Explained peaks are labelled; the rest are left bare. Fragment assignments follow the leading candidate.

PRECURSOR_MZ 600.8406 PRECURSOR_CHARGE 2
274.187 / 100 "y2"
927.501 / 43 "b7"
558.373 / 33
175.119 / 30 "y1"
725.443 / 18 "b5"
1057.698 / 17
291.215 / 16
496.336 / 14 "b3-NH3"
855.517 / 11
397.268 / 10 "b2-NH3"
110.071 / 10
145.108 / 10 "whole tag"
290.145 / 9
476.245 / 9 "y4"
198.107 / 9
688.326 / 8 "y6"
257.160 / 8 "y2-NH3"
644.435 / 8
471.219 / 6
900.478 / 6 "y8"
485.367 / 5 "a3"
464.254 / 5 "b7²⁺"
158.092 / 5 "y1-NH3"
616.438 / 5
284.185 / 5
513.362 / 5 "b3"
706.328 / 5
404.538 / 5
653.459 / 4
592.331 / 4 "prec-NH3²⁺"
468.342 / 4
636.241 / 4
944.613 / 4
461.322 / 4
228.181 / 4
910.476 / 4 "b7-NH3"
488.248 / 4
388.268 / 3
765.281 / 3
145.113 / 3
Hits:
1. [iTRAQ4plex]-RLVPDSDVR (fairly high)
PTMs: an iTRAQ 4-plex tag on the N-terminus | Calculated mass: 1199.6744 Da | Bonds covered: 5 of 8 | Protein: Hexokinase-1 (Hk1, P17710) | Protein positions: 489-497 | Taxon: Mus musculus | Observed mass: 1199.667 Da | Order not shown by the fragments: L2-V3, P4-D5, S6-D7

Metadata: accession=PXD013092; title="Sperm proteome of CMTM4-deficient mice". Source species: Mus musculus. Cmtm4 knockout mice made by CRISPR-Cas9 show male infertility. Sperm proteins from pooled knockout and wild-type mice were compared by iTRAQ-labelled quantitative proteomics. Experimental condition: material: sperm; itraq mix: Cmtm4 knockout and wild type. Enzyme used for proteolysis: trypsin. Acquisition was done on Q Exactive.